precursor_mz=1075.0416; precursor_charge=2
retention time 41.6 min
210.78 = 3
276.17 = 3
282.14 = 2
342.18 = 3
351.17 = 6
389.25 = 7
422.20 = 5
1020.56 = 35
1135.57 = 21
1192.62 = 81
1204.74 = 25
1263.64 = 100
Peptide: QVASATNDVAGDGTTTATVLTR - high
Molecular formula: C87H149N27O36; Monoisotopic mass: 2148.0659 Da; Mass error: +1.3 ppm; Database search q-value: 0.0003; Source protein: Mitochondrial chaperonin 60 (cpn60C, I2FKQ9); Stretches of unproven order: Q1-V9, G13-V19, T21-R22
Ion assignments: 276.17 y2, 282.14 b3-NH3, 389.25 y3, 1020.56 y10, 1135.57 y11, 1192.62 y12, 1263.64 y13

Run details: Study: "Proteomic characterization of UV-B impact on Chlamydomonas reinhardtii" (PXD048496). Source organism: Chlamydomonas reinhardtii. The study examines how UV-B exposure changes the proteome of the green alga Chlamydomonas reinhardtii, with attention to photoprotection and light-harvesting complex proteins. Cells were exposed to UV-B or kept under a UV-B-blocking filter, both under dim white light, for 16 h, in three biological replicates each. Conditions of this sample: material: cells, membrane-enriched pellet; treatment: control (UV-B blocked); time: 16 h; medium: High Salt Medium. enzyme=trypsin. Run on Q Exactive HF.